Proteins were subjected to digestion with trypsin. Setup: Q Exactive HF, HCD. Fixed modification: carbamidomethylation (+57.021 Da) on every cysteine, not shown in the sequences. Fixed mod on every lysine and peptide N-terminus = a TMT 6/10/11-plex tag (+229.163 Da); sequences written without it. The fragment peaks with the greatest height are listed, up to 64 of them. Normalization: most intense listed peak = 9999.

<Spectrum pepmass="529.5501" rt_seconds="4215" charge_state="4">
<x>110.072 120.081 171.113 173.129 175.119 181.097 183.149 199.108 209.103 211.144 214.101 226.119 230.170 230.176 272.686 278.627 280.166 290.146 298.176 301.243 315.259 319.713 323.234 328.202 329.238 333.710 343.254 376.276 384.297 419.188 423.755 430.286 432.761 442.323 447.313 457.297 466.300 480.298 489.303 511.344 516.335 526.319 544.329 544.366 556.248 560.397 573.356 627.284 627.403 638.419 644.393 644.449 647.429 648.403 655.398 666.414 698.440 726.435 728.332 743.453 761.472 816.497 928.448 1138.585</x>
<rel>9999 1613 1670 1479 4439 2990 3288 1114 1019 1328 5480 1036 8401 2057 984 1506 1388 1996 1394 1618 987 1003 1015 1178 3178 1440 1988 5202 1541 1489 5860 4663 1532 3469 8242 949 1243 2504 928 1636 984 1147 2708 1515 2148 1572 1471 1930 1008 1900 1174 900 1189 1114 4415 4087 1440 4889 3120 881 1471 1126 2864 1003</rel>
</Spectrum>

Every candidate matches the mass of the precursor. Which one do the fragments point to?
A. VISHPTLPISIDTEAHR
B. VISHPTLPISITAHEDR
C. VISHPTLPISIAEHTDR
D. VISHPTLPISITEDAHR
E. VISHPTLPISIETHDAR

B
Compare the matched b and y ions: 10 for A, 15 for B, 11 for C, 11 for D and 11 for E.

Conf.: very strong, 99%
Identified fragments: y1 (175.119), y2 (290.146), y3 (419.188), y4 (556.248), y4(2+) (278.627), y5 (627.284), y6 (728.332), y8 (928.448), y10 (1138.585), b1 (329.238), b2 (442.323), b4 (666.414), b4(2+) (333.710), b6(2+) (432.761), b7(2+) (489.303), b3-H2O (511.344), b4-H2O (648.403), b6-H2O(2+) (423.755), b7-H2O(2+) (480.298), a1 (301.243), a4 (638.419), int PIS-H2O (280.166), int PIS (298.176), Imm-H (110.072), tag ion (230.170)
Another precursor seems to contribute: LSPQAVNSIAK/3 at m/z 529.33, with y1 (376.276), b2 (430.286), y2 (447.313), y3 (560.397), y4 (647.429), b4 (655.398), b5 (726.435), y5 (761.472)